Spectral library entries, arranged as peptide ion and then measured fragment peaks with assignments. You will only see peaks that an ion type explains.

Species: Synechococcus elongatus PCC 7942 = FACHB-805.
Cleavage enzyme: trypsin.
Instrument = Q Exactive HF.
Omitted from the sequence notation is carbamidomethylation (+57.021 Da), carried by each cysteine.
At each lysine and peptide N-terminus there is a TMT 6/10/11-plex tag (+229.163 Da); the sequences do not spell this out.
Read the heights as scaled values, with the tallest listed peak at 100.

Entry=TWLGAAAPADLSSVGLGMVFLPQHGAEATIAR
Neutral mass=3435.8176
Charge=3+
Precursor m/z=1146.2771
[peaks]
900.515 / 100 b7
1150.598 / 65 y11
230.171 / 55 whole tag
284.124 / 49 int(PAD)
829.478 / 45 b6
758.440 / 23 b5
1410.750 / 20 y13
175.119 / 20 y1
788.426 / 20 y8
1183.632 / 19 b10
110.072 / 16 H immonium
169.097 / 16 int(AP)
925.486 / 13 y9
630.381 / 12 b3
1263.681 / 12 y12
397.208 / 11 int(PADL)
1697.883 / 11 y16
531.325 / 10 y5
575.802 / 10 y11++
120.081 / 9 F immonium
687.403 / 9 b4
463.246 / 9 y9++
355.161 / 8 int(APAD)
331.218 / 8 b1
226.119 / 8 int(PQ)
517.298 / 8 b2
1509.819 / 8 y14
1068.605 / 7 b9
1867.988 / 7 y18
141.102 / 7 int(AP-CO)
484.240 / 6 int(PADLS)
1296.721 / 5 b11
1452.770 / 5 b13-H2O
229.119 / 5 int(DL)
END
Confidence: firm, 99%

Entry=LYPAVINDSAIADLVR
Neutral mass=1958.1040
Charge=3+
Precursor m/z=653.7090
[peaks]
175.119 / 100 y1
230.170 / 90 whole tag
674.408 / 87 b4
136.076 / 80 Y immonium
773.476 / 69 b5
343.254 / 61 b1
506.318 / 59 b2
274.187 / 52 y2
387.272 / 34 y3
573.336 / 28 y5
844.490 / 25 y8
257.161 / 24 y2-NH3
315.259 / 22 a1
686.420 / 21 y6
745.482 / 20 a5
158.093 / 19 y1-NH3
1073.560 / 16 y10
959.513 / 16 y9
757.457 / 15 y7
END
Confidence: firm, 99%

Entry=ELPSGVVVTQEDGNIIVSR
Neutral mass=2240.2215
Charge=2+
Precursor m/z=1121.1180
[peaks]
359.213 / 100 b1
472.297 / 52 b2
758.452 / 44 y7
230.170 / 43 whole tag
1770.944 / 28 y17 13C
331.218 / 26 a1
444.302 / 23 a2
1769.941 / 18 y17
812.472 / 16 b6
911.540 / 14 b7
175.119 / 13 y1
713.403 / 11 b5
1231.628 / 10 y11
1010.609 / 9 b8
341.182 / 8 int(PSGV)
1330.696 / 8 y12
1429.765 / 7 y13
784.477 / 7 a6
873.479 / 6 y8
656.382 / 5 b4
1884.027 / 5 y18 13C
440.250 / 5 int(PSGVV)
262.151 / 5 y2
285.156 / 4 int(GNI)
1673.892 / 4 y16 13C
1112.609 / 4 parent-NH3++
242.114 / 3 int(PSG)
1484.787 / 3 b12 13C
245.125 / 3 y2-NH3
1883.023 / 3 y18
1130.579 / 3 y10
1002.520 / 3 y9
1483.784 / 3 b12
539.319 / 3 int(PSGVVV)
569.350 / 3 b3
1672.887 / 3 y16
1111.658 / 3 b9
158.093 / 3 y1-NH3
230.114 / 2 int(TQ)
END
Confidence: firm, 99%